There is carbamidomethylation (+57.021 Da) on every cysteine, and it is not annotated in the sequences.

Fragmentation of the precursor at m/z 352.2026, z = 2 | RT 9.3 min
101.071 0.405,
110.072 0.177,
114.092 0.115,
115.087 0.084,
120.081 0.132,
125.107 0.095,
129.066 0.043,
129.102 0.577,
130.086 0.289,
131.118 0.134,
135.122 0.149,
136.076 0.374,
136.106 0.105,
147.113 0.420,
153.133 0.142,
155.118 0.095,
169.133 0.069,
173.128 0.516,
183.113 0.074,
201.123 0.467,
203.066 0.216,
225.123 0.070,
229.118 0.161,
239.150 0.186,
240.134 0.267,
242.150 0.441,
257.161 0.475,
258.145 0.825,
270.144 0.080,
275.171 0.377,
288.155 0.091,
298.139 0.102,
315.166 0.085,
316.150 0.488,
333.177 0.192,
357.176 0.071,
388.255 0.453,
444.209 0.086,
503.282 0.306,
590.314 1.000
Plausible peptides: {"SLDIGAK": 0.65, "something unlisted": 0.35}
Peak assignments: y1 at 147.113 | y3 at 275.171 | y4 at 388.255 | y5 at 503.282 | b2 at 201.123 | b3 at 316.150 | y1-H2O at 129.102 | y1-NH3 at 130.086 | y3-H2O at 257.161 | y3-NH3 at 258.145 | b2-H2O at 183.113 | b3-H2O at 298.139 | a2 at 173.128 | a3 at 288.155 | int GA-CO at 101.071 | int GA at 129.066 | int LD at 229.118 | int IGA at 242.150 | int DIGA at 357.176

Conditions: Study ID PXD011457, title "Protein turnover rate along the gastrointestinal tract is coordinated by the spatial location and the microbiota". The sample material stems from Mus musculus. Conditions of this sample: treatment: germ-free. The protein sample was treated with trypsin for digestion. Peptides were fragmented with HCD.